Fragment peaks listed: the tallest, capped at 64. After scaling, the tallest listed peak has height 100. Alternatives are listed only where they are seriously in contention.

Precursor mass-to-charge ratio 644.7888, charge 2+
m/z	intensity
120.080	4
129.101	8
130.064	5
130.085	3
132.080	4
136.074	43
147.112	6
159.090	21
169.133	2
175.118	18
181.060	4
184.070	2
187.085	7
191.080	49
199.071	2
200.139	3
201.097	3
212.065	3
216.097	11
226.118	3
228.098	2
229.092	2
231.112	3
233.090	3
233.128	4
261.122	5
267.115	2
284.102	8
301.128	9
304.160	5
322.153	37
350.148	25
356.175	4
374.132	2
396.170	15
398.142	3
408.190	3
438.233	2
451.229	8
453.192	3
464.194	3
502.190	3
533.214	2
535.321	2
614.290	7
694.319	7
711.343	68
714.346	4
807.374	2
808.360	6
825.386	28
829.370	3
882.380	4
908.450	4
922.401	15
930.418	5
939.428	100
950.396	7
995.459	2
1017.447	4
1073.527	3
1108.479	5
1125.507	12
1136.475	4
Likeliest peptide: YWNNPYFER
Assignment confidence: 99%
Error: -3.3 ppm
Matched intensity: 69%
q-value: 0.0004
Protein match: SusC-like TonB-dependent receptor (Fjoh_0403, A5FMY7)
Neutral mass: 1287.563 Da
Order taken from the database: none
Peak identities: Imm-F (120.080) | Imm-Y (136.074) | Imm-W (159.090) | y1+ (175.118) | int NN-CO (201.097) | int NN (229.092) | int PY-CO (233.128) | int PY (261.122) | int WN (301.128) | y2+ (304.160) | a2+ (322.153) | b2+ (350.148) | y5++ (356.175) | int PYF (408.190) | y3+ (451.229) | b3+ (464.194) | y4+ (614.290) | y5-NH3+ (694.319) | y5+ (711.343) | y6-H2O+ (807.374) | y6-NH3+ (808.360) | y6+ (825.386) | y7-NH3+ (922.401) | y7+ (939.428) | y8-NH3+ (1108.479) | y8+ (1125.507)

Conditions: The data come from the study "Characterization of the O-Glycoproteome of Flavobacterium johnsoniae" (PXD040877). In terms of species, the sample is from Flavobacterium johnsoniae UW101. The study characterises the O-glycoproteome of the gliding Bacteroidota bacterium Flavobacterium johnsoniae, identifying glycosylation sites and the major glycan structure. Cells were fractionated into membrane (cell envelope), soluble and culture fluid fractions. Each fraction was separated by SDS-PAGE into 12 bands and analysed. Digested with trypsin. MS instrument: Orbitrap Fusion Lumos.